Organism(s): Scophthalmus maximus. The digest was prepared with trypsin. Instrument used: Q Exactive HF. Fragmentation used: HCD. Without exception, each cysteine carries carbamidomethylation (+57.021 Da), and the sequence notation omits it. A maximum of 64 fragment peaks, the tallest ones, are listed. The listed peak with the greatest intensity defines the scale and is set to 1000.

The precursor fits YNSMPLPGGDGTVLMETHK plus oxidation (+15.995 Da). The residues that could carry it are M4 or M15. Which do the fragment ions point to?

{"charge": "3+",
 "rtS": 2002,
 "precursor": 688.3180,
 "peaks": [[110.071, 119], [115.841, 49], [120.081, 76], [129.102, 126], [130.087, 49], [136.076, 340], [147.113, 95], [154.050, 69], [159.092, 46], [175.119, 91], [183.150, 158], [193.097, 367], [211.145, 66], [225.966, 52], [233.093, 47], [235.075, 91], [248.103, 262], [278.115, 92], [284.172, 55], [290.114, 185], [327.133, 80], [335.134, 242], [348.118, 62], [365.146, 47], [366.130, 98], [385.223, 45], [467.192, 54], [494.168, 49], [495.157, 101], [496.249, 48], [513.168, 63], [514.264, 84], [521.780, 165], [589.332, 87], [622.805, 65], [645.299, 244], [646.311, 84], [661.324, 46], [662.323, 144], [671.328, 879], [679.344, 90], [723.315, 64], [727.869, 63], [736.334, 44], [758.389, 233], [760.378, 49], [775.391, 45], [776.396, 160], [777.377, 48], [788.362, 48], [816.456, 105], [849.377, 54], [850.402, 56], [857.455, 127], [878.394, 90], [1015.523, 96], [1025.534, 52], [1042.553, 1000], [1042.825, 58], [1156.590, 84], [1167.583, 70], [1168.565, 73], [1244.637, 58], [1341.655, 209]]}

The peptide is YNSM[+15.9949]PLPGGDGTVLMETHK; the site is M4. Localization to M4 is in line with y5 at 645.299, y13^2+ at 671.328 and y6 at 758.389; localization to M15 is not.

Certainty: 90%
Ions assigned: y1 (147.113), y2 (284.172), y3 (385.223), y4 (514.264), y5 (645.299), y6 (758.389), y7 (857.455), y9 (1015.523), y12^2+ (622.805), y13 (1341.655), y13^2+ (671.328), y14^2+ (727.869), y15^2+ (776.396), b2 (278.115), b3 (365.146), y1-H2O (129.102), y1-NH3 (130.087), y4-H2O (496.249), y13-H2O^2+ (662.323), b3-NH3 (348.118), b4-H2O (494.168), b4-NH3 (495.157), internal-PL-CO (183.150), internal-PL (211.145), internal-SM[+15.9949] (235.075), internal-PGGD (327.133), imm(H) (110.071), imm(Y) (136.076)